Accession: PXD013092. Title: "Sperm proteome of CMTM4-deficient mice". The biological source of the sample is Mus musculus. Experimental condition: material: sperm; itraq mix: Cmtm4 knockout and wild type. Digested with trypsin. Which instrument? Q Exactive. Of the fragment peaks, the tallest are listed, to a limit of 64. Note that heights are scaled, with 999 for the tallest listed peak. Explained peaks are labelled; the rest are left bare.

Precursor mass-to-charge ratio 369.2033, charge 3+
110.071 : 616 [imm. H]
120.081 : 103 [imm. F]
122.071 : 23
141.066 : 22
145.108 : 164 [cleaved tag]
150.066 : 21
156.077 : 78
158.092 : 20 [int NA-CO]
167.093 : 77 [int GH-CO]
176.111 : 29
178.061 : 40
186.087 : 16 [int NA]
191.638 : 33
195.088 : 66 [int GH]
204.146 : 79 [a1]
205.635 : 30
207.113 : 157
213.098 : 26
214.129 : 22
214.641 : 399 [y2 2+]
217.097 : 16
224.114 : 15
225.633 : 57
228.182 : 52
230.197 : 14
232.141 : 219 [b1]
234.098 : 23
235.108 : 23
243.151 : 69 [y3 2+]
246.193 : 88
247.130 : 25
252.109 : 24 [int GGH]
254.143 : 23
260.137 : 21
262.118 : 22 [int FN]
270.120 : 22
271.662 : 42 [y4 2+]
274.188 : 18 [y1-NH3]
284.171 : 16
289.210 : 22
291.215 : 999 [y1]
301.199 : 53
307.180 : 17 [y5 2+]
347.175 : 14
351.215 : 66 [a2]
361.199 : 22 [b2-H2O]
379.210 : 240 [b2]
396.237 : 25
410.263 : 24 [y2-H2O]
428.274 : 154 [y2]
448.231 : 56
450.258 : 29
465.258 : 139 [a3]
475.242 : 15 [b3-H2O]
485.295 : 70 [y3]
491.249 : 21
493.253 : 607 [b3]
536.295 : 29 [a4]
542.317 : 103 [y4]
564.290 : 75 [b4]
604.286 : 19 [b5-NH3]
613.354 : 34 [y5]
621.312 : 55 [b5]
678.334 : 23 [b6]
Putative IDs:
* [+144.1021]-SFNAGGHK[+144.1021] 99%
Calculated mass: 1104.5920 Da
Explained intensity: 81%
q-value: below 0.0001
Organism: Mus musculus
Precursor neutral mass: 1104.588 Da